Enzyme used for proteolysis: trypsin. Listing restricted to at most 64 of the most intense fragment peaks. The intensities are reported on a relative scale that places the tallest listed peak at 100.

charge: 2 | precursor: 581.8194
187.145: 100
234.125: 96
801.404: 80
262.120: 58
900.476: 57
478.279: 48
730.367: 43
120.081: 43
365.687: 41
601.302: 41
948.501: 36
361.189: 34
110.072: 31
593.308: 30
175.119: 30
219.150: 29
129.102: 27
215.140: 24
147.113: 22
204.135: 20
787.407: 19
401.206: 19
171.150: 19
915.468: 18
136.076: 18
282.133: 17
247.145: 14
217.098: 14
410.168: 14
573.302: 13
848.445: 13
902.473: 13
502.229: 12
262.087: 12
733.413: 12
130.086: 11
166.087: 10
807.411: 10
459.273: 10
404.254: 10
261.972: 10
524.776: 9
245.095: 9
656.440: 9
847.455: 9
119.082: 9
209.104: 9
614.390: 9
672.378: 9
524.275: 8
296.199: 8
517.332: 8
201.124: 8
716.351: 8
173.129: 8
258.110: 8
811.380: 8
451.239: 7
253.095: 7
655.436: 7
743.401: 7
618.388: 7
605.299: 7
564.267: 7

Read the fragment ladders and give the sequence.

In neutral form, the 2+ precursor at m/z 581.8194 has a mass of 1161.624 Da.

The y ladder begins at 19.018 (water plus a proton) and is read from the C-terminus:
y1 147.113: +128.095 = K
y2 204.135: +57.022 = G
y4 404.254: +200.119 = a gap that fits L/I + S, or T + V (order open)
y5 517.332: +113.078 = L/I
y6 618.388: +101.056 = T
y7 733.413: +115.025 = D
y8 847.455: +114.042 = N
y9 948.501: +101.046 = T
Mass difference, last y ion to MH+: 214.13 = a gap that fits L/I + T (order open)

So far the sequence reads [gap 214.13]TNDTL[gap 200.119]GK, with masses in place of the unread parts. Mass does not tell L from I, so L stands for either.

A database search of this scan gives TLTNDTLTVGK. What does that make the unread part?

214.13 = TL (calculated 214.132)
200.119 = TV (calculated 200.116)
Total: 1161.624 Da calculated, 1161.624 Da from the precursor.

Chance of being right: 99%
Explained peaks: y1-H2O = 129.10, y1-NH3 = 130.09, y1 = 147.11, a2 = 187.15, y2 = 204.14, b2 = 215.14, y4 = 404.25, y5 = 517.33, prec-NH3 2+ = 573.30, y6 = 618.39, y7 = 733.41, y8 = 847.46, y9 = 948.50